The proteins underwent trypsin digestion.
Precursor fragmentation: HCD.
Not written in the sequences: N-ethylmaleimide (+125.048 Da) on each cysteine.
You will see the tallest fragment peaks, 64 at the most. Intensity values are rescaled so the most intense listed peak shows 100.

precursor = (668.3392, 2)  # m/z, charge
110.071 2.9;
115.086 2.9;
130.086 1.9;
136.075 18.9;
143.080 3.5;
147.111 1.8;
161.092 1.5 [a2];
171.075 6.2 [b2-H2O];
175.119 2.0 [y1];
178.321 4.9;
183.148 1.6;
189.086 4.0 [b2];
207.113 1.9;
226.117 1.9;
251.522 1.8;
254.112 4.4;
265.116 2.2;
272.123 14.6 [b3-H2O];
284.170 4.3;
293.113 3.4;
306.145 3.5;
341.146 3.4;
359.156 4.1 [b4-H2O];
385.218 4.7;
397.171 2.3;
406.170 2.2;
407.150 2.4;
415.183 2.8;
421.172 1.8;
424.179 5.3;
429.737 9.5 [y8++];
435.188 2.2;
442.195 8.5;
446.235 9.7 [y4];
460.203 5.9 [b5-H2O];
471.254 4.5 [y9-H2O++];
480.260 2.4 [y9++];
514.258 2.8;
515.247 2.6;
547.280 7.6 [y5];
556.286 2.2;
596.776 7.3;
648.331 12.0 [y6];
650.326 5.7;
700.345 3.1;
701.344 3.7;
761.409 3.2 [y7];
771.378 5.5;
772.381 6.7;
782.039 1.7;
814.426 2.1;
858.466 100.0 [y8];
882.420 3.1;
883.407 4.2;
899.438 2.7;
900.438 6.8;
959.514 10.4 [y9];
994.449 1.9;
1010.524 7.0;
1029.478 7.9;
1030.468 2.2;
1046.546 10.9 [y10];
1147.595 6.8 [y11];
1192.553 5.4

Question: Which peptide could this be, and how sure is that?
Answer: STTSTPLTTPSSR (prob. 0.99)

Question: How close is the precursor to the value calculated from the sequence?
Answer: Calculated m/z: 668.3412; error: -2.9 ppm.

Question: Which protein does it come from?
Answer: Origin recognition complex (ORC) subunit 4 C-terminus-domain containing protein (AAT19DRAFT_14135, A0A2T0AAS4, Rhodotorula toruloides), residues 328 to 340.